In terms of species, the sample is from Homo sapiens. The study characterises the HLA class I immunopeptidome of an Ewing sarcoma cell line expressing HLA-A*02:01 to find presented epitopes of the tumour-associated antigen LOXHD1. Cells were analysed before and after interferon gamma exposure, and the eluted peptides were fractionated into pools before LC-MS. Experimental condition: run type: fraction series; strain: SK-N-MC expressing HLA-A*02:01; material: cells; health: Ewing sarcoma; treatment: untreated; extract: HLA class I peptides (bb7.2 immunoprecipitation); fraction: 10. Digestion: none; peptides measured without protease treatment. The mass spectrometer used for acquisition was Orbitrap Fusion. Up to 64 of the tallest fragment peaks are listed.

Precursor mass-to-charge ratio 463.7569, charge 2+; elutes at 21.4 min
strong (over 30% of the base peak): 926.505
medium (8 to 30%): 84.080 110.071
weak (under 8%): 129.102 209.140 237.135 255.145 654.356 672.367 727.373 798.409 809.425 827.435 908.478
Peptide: KANGTTVHV [almost certain, 99%]
Molecular formula: C39H67N13O13; Explained intensity: 94%; Bond coverage: 4 of 8; Precursor neutral mass: 925.499 Da
Fragment ions: 255.15: y2; 727.37: y7; 798.41: y8; 672.37: b7; 809.43: b8; 237.14: y2-H2O; 654.36: b7-H2O; 926.51: prec; 84.08: imm(K-NH3); 110.07: imm(H)